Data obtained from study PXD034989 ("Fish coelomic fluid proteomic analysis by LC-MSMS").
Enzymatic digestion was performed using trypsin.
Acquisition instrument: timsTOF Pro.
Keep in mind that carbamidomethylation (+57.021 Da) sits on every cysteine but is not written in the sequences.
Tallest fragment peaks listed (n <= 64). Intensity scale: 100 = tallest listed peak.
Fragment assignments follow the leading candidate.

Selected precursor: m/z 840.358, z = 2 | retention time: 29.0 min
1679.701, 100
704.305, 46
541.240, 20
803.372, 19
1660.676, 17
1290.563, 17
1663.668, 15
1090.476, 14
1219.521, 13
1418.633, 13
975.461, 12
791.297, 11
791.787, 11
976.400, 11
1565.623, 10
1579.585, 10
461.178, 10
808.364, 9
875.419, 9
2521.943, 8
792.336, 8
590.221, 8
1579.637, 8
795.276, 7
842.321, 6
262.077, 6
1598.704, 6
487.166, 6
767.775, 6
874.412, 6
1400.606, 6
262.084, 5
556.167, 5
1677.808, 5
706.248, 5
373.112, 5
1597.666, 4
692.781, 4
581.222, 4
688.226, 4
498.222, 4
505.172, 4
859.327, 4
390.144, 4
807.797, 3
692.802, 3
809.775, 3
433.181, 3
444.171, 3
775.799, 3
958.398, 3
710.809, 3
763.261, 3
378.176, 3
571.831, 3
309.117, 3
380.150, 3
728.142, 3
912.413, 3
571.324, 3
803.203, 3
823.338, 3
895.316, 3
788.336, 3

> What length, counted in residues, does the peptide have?
14 amino acid residues.

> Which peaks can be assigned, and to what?
y3 +CAK = 378.18, y4 +Y = 541.24, y5 +Y = 704.31, y6 +V = 803.37, y7 +A = 874.41, y8 +T = 975.46, y9 +D = 1090.48, y10 +E = 1219.52, y11 +A = 1290.56, y12 +Q = 1418.63, b2 +NM[Oxidation] = 262.08, b3 +Q = 390.14, b4 +A = 461.18, b5 +E = 590.22, b9 = 976.40, y12-H2O = 1400.61, b3-NH3 = 373.11, b6-NH3 = 688.23, b8-H2O = 859.33, b9-H2O = 958.40, a4 = 433.18, prec = 1679.70, internal QAED = 444.17, internal YYC = 487.17

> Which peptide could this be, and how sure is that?
NM[Oxidation]QAEDTAVYYCAK
Reliability: 0.99
Not ruled out: none close